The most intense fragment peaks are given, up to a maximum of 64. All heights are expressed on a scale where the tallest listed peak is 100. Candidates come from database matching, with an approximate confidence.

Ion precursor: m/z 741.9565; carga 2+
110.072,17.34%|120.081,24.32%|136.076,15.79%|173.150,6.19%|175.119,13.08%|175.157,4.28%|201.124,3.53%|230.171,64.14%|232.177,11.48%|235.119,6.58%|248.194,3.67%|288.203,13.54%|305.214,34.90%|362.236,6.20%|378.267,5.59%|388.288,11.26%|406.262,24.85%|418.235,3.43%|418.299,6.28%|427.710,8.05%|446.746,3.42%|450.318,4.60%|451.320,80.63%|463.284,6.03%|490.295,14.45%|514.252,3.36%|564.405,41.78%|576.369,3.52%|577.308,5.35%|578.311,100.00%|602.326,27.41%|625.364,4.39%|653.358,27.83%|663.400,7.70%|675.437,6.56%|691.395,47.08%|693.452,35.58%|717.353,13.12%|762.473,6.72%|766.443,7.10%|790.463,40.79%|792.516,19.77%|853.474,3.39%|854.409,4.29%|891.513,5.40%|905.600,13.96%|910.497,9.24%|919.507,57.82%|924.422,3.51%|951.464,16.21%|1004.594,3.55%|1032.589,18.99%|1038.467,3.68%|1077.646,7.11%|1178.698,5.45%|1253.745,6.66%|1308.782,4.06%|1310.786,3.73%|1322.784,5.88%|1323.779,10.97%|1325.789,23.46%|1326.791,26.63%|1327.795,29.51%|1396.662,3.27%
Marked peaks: y1 +K(tmtpro) 451.320; y2 +I 564.405; y3 +E 693.452; y4 +V 792.516; y5 +I 905.600; y7 +GD 1077.646; b1 +(tmtpro)-T 406.262; b2 +G 463.284; b3 +D 578.311; b4 +I 691.395; b5 +V 790.463; b6 +E 919.507; b7 +I 1032.589; y3-H2O 675.437; a1 378.267; a4 663.400; a5 762.473; a6 891.513; a7 1004.594; whole tag 305.214
Best candidate: (tmtpro)-TGDIVEIK(tmtpro)
Probability correct: 0.99
Share of listed intensity explained: 53%
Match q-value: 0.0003
Precursor neutral mass: 1481.898 Da
Likely co-fragmented peptide: (tmtpro)-GGAYLSGFAM(ox)PHDGAGEIR/3 at m/z 742.70, with y1 175.119; y2 288.203; b3 490.295; y6 602.326; b4 653.358; y7 717.353; b5 766.443; b6 853.474; y8 854.409; b7 910.497; y9 951.464

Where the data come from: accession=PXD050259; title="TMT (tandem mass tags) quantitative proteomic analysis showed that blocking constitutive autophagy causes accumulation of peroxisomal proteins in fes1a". The material is from Arabidopsis thaliana. Recorded for this sample: material: seedlings; medium: MS solid medium. Enzymatic digestion was performed using trypsin. Instrument: Q Exactive HF; fragmentation: HCD.